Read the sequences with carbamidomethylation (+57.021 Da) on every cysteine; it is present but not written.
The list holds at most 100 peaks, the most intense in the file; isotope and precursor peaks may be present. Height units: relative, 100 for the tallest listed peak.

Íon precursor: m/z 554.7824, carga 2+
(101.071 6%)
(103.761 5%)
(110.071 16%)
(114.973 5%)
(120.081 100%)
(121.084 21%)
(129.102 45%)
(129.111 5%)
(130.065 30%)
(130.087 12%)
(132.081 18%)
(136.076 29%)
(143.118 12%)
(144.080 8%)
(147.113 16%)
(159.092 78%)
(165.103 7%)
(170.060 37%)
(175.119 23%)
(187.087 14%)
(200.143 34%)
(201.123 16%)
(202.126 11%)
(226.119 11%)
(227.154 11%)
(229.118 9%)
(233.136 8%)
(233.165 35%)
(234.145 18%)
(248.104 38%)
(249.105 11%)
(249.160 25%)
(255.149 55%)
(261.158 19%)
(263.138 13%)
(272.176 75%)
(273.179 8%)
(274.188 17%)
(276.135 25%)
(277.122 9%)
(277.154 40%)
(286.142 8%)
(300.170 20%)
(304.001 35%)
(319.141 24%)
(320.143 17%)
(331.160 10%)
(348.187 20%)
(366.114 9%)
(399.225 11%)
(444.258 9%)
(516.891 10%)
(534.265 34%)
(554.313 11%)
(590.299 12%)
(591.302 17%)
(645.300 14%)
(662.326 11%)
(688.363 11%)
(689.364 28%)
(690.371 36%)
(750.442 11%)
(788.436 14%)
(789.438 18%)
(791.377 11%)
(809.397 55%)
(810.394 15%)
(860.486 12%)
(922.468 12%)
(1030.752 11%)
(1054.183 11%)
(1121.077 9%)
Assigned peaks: 147.113 y1, 234.145 y2, 348.187 y3, 534.265 y4, 662.326 y5, 809.397 y6, 922.468 y7, 300.170 b2, 129.102 y1-H2O, 130.087 y1-NH3, 331.160 y3-NH3, 645.300 y5-NH3, 791.377 y6-H2O, 272.176 a2, 101.071 imm Q, 120.081 imm F, 159.092 imm W, 121.084 imm F 13C, 273.179 a2 13C, 810.394 y6 13C
Candidates:
1. WLFQWNSK (confidence 99%)
Elemental formula: C55H73N13O12
Share of listed intensity explained: 39%
Bonds covered: 7 of 7
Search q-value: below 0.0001
Precursor neutral mass: 1107.550 Da

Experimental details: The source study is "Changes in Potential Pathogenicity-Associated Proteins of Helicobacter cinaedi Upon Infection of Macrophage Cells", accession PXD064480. Taxonomy: Helicobacter cinaedi CCUG 18818 = ATCC BAA-847. The sample: strain: ATCC BAA-847. The proteins were cleaved with trypsin. Acquired on Q Exactive HF.